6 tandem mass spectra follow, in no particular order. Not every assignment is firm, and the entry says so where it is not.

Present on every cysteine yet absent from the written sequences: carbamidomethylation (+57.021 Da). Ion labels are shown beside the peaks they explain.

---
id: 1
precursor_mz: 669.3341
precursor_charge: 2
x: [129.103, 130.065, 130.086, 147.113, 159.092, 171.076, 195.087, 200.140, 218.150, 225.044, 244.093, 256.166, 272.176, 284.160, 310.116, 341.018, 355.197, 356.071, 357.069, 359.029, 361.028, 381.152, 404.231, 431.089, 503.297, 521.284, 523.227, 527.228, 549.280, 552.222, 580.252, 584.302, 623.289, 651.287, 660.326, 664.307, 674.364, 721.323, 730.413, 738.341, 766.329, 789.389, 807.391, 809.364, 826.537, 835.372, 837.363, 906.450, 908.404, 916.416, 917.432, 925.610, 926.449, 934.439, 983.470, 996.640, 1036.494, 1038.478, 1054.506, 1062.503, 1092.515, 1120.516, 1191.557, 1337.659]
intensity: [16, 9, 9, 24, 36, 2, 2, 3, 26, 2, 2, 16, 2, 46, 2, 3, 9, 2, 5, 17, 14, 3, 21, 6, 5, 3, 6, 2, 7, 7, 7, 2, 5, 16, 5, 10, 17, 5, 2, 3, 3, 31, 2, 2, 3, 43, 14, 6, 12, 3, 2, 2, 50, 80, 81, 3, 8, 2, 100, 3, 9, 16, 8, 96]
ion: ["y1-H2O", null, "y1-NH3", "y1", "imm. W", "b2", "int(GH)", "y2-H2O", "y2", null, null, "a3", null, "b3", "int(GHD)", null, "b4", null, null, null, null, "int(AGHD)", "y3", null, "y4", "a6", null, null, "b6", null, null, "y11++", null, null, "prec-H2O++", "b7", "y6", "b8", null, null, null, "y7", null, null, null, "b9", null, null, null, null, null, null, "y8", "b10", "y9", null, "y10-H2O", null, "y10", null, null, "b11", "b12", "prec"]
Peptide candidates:
1) [Formyl]-AAIAGHDGNVWAK [85%]
PTMs: formylation on the N-terminus | Theoretical neutral mass: 1336.6524 Da | Order taken from the database: A1-A2

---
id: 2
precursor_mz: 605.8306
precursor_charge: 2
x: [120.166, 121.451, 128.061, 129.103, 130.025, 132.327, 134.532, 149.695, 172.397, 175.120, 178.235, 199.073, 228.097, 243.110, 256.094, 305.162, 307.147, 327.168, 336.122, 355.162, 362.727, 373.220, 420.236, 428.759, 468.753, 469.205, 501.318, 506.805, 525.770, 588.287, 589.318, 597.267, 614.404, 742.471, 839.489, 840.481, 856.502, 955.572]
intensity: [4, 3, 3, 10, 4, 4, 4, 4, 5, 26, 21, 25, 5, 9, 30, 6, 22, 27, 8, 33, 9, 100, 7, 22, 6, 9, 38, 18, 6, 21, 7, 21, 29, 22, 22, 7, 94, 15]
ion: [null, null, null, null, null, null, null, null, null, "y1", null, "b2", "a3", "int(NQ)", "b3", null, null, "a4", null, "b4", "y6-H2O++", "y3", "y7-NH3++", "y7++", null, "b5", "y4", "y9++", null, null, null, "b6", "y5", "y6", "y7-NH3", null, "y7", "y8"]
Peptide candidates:
1) SQ[Ammonia-loss]GVNQLKPTR [75%]

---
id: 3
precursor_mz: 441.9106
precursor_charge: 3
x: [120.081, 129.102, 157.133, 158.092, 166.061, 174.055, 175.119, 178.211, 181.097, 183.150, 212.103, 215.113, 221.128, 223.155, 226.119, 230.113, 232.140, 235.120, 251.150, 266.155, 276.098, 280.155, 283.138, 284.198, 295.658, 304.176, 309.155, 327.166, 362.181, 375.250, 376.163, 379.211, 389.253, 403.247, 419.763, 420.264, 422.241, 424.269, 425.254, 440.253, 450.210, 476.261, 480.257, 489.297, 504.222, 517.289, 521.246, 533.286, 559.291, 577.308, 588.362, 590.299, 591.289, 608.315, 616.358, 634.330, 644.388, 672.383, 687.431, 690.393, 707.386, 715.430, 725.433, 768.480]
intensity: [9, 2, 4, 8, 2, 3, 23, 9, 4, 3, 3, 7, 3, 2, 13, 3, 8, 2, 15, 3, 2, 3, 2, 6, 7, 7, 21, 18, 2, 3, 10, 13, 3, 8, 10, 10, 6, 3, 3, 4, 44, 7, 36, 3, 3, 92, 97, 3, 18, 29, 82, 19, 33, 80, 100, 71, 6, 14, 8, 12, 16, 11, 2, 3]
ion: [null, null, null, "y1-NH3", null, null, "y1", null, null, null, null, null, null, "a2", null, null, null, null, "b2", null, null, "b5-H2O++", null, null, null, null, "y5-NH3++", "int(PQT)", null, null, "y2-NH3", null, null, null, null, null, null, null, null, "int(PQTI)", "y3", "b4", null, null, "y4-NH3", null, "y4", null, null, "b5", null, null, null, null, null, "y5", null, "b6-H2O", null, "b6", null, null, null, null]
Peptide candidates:
1) LHPQTIIAGW[Dioxidation]R [90%]
PTMs: dioxidation on W10 | Theoretical neutral mass: 1322.7095 Da | Protein's organism: Trichoplusia ni | Order taken from the database: L1-H2, P3-Q4, G9-W10

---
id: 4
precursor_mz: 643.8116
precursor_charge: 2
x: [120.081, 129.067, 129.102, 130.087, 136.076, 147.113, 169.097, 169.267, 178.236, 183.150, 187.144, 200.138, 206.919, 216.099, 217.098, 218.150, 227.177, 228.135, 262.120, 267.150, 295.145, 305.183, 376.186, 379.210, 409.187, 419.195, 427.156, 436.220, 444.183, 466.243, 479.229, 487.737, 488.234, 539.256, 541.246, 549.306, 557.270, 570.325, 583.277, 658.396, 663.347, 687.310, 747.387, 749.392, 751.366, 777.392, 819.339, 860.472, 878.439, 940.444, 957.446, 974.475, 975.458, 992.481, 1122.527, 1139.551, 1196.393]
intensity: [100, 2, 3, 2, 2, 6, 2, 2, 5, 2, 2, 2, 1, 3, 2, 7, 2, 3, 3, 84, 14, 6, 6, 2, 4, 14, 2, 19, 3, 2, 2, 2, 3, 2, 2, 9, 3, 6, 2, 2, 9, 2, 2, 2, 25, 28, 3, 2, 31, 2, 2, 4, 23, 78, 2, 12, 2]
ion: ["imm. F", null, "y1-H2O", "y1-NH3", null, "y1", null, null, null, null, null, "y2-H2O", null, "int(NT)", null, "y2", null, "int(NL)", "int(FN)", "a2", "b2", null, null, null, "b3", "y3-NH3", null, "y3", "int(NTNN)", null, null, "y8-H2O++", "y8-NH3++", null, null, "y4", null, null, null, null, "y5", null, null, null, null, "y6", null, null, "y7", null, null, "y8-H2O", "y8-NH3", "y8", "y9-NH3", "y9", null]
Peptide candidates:
1) FFNTNNLW[Dioxidation]AK [90%]
PTMs: dioxidation on W8 | Theoretical neutral mass: 1285.6091 Da | Order taken from the database: none

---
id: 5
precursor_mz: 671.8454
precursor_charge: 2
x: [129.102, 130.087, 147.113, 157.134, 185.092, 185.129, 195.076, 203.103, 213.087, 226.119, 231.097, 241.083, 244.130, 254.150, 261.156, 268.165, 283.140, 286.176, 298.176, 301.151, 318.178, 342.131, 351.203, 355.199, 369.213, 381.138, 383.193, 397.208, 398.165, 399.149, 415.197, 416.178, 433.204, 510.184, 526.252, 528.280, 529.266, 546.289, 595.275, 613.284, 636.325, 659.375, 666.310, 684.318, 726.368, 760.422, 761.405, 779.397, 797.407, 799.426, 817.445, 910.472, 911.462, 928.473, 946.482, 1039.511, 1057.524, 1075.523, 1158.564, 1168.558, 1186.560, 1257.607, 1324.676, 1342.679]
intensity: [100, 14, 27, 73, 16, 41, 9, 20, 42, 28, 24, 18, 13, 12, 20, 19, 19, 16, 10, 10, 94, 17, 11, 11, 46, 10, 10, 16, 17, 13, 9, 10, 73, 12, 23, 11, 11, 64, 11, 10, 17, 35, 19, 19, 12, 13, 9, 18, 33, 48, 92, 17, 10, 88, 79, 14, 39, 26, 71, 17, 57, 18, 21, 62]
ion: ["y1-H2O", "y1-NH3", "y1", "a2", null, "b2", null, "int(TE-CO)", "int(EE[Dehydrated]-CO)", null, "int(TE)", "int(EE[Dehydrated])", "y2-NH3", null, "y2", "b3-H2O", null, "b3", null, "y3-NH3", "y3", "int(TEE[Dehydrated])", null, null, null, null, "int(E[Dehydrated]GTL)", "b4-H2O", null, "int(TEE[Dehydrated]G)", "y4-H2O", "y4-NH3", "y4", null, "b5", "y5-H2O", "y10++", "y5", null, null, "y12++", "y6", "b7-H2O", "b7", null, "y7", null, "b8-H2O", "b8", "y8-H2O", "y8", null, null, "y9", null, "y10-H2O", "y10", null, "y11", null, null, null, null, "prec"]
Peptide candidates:
1) ALTEE[Dehydrated]GTLLDGNK [60%]
2) ALTE[Dehydrated]EGTLLDGNK [25%]
Protein's organism: Trichoplusia ni

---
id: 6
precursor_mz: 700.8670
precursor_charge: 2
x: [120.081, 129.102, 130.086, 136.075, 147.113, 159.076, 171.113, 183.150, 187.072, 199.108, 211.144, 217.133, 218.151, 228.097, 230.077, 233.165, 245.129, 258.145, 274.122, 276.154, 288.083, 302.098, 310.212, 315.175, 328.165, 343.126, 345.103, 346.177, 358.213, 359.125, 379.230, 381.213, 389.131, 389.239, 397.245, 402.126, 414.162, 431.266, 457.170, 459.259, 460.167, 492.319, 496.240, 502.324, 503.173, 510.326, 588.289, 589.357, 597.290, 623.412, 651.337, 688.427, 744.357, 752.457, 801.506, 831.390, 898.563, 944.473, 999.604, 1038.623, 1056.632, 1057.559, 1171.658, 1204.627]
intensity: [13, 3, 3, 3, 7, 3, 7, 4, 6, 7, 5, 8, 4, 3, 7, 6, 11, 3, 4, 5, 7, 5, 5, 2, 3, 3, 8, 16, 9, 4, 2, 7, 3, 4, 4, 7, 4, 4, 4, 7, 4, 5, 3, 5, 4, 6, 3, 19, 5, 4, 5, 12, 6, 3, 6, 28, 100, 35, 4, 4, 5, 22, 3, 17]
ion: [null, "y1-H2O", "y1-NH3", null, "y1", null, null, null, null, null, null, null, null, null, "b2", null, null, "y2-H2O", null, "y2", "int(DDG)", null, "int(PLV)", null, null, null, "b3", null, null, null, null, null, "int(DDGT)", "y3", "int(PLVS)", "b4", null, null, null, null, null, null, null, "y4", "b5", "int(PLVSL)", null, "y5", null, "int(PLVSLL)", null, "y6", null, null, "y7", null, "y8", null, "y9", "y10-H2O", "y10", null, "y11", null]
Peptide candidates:
1) [Carbamyl]-ADDGTPLVSLLEK [85%]
PTMs: carbamylation on the N-terminus | Theoretical neutral mass: 1399.7195 Da | Protein's organism: Trichoplusia ni | Order taken from the database: A1-D2

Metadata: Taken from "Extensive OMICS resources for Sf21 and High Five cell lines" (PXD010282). Species in the dataset: Spodoptera frugiperda and Trichoplusia ni. Digestion: trypsin. Fragments with a clear isotope pattern were recalculated as singly charged ions.